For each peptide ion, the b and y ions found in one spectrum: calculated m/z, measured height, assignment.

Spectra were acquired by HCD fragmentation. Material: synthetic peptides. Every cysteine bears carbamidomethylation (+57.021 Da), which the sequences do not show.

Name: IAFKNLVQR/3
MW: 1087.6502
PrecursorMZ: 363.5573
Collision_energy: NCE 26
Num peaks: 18
175.119 70 y(1)
185.128 108 b(2)
201.627 8 y(3)++
258.169 4 y(4)++
303.178 277 y(2)
332.197 5 b(3)
344.213 5 b(6)++
379.238 399 y(6)++
402.246 248 y(3)
452.772 483 y(7)++
460.292 8 b(4)
488.290 999 y(8)++
515.330 194 y(4)
574.335 70 b(5)
629.373 799 y(5)
687.419 60 b(6)
757.468 249 y(6)
904.536 9 y(7)

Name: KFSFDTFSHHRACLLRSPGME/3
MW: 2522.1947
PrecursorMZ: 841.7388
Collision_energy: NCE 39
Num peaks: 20
148.060 569 y(1)
276.171 391 b(2)
279.101 278 y(2)
363.203 169 b(3)
433.175 914 y(4)
520.207 381 y(5)
676.308 232 y(6)
713.856 169 y(12)++
782.385 288 y(13)++
789.392 259 y(7)
825.901 217 y(14)++
899.435 227 y(15)++
902.476 173 y(8)
949.959 999 y(16)++
1007.473 281 y(17)++
1062.507 216 y(9)
1081.007 163 y(18)++
1124.523 392 y(19)++
1133.544 538 y(10)
1198.057 216 y(20)++

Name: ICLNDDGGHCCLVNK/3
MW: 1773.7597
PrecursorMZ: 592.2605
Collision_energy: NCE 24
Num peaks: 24
147.113 35 y(1)
261.156 63 y(2)
274.122 383 b(2)
360.224 22 y(3)
387.206 36 b(3)
465.718 17 y(7)++
473.308 6 y(4)
491.706 9 b(9)++
494.229 7 y(8)++
501.249 7 b(4)
522.739 60 y(9)++
580.253 64 y(10)++
633.339 13 y(5)
637.766 65 y(11)++
651.737 16 b(11)++
694.788 290 y(12)++
708.279 8 b(12)++
751.330 999 y(13)++
793.370 32 y(6)
831.345 498 y(14)++
930.428 7 y(7)
1044.471 27 y(9)
1159.498 12 y(10)
1274.525 10 y(11)

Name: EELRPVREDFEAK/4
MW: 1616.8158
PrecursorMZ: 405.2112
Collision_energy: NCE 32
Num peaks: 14
147.113 907 y(1)
218.150 999 y(2)
347.193 40 y(3)
364.189 96 y(9)+++
416.223 745 y(10)+++
447.719 31 y(7)++
453.917 465 y(11)+++
494.261 184 y(4)
496.932 148 y(12)+++
497.254 270 y(8)++
545.780 857 y(9)++
562.788 139 b(9)++
636.323 208 b(10)++
736.362 46 b(12)++